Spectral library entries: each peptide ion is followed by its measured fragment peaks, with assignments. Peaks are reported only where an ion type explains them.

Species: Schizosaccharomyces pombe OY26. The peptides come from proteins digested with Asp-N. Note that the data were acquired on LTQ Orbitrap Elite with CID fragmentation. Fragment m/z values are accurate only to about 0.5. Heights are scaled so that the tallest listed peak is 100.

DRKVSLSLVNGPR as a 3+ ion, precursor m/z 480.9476
(329.2,24) [y3]
(350.3,9) [b6++]
(400.3,8) [b3]
(441.2,17) [b8-H2O++]
(443.2,100) [y4]
(444.2,19) [y4 13C]
(450.5,15) [b8++]
(542.3,73) [y5]
(543.2,22) [y5 13C]
(586.2,7) [b5]
(655.3,30) [y6]
(699.4,11) [b6]
(742.4,22) [y7]
(743.5,9) [y7 13C]
(786.4,6) [b7]
Confidence in the match: confident, 99%

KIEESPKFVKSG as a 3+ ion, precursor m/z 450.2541
(163.0,10) [y2]
(291.1,9) [y3]
(381.8,8) [y7++]
(390.3,9) [y4]
(529.8,14) [b9++]
(537.3,32) [y5]
(538.3,10) [y5 13C]
(554.3,47) [y10++]
(559.3,6) [a5]
(570.3,9) [b5-NH3]
(593.8,23) [b10++]
(611.1,100) [y11++]
Confidence in the match: confident, 99%

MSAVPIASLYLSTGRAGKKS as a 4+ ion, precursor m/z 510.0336
(389.1,5) [b4]
(390.0,8) [y11+++]
(446.3,28) [y9++]
(480.6,16) [y14+++]
(550.7,70) [y16+++]
(583.4,9) [y17+++]
(584.8,100) [y11++]
(599.3,9) [b6]
(640.7,9) [y12++]
(670.3,6) [b7]
(684.7,22) [y13++]
(720.4,24) [y14++]
(739.3,12) [b8-H2O]
(740.3,6) [b8-H2O 13C]
(757.3,5) [b8]
(816.2,9) [y16-H2O++]
(825.4,36) [y16++]
(870.4,4) [b9]
Confidence in the match: confident, 99%